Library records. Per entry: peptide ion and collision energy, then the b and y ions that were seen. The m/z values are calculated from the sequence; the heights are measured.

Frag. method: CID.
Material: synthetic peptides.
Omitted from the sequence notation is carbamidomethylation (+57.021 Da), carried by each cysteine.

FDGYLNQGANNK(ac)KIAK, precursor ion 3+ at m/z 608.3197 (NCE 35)
263.103, 8 (b2); 320.124, 2 (b3);
464.782, 3 (y8++); 483.187, 3 (b4);
493.293, 4 (y9++); 557.322, 4 (y10++);
596.271, 6 (b5); 614.344, 5 (y11++);
670.886, 33 (y12++); 752.418, 4 (y13++);
780.928, 100 (y14++); 838.373, 20 (b7)

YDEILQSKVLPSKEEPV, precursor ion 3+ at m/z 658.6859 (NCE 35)
215.139, 5 (y2); 279.098, 3 (b2);
344.182, 3 (y3); 393.206, 24 (y7++);
408.140, 3 (b3); 449.748, 16 (y8++);
489.251, 4 (b8++); 499.282, 2 (y9++);
521.224, 6 (b4); 538.785, 21 (b9++);
563.329, 4 (y10++); 595.327, 68 (b10++);
601.319, 3 (y5); 606.845, 3 (y11++);
634.308, 6 (b5); 643.853, 4 (b11++);
670.875, 4 (y12++); 688.351, 4 (y6);
727.417, 15 (y13++); 762.367, 5 (b6);
783.959, 4 (y14++); 785.404, 100 (y7);
815.938, 2 (b14++); 848.480, 16 (y15++);
849.399, 8 (b7); 880.459, 29 (b15++);
898.488, 13 (y8); 905.993, 2 (y16++);
928.986, 2 (b16++); 977.494, 6 (b8);
997.556, 2 (y9); 1076.562, 19 (b9);
1189.646, 10 (b10)

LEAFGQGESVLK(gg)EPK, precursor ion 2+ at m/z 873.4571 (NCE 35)
244.166, 2 (y2); 314.171, 12 (b3);
373.208, 16 (y3); 461.239, 4 (b4);
518.261, 5 (b5); 522.290, 1 (y8++);
550.801, 2 (y9++); 614.830, 6 (y10++);
615.346, 45 (y4); 643.341, 18 (y11++);
646.320, 11 (b6); 687.357, 5 (b12++);
703.341, 6 (b7); 716.875, 63 (y12++);
728.430, 62 (y5); 751.878, 3 (b13++);
752.394, 92 (y13++); 800.404, 7 (b14++);
816.915, 67 (y14++); 827.499, 18 (y6);
832.384, 18 (b8); 914.531, 49 (y7);
919.416, 6 (b9); 1018.484, 10 (b10);
1043.573, 18 (y8); 1100.595, 100 (y9);
1131.568, 14 (b11); 1228.653, 14 (y10);
1285.675, 58 (y11); 1373.706, 40 (b12);
1432.743, 8 (y12); 1502.749, 40 (b13);
1503.780, 17 (y13)

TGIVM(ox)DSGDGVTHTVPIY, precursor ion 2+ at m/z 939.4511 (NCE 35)
392.218, 44 (y3); 518.264, 2 (b5);
633.291, 4 (b6); 694.312, 3 (b14++);
720.323, 2 (b7); 729.393, 5 (y6);
743.846, 17 (b15++); 792.372, 6 (b16++);
803.875, 5 (y15++); 830.441, 6 (y7);
848.914, 39 (b17++); 892.372, 6 (b9);
986.531, 5 (y9); 1048.462, 3 (b11);
1101.557, 1 (y10); 1158.579, 2 (y11);
1245.611, 5 (y12); 1286.568, 1 (b13);
1360.638, 4 (y13); 1387.616, 2 (b14);
1486.684, 100 (b15); 1507.673, 4 (y14)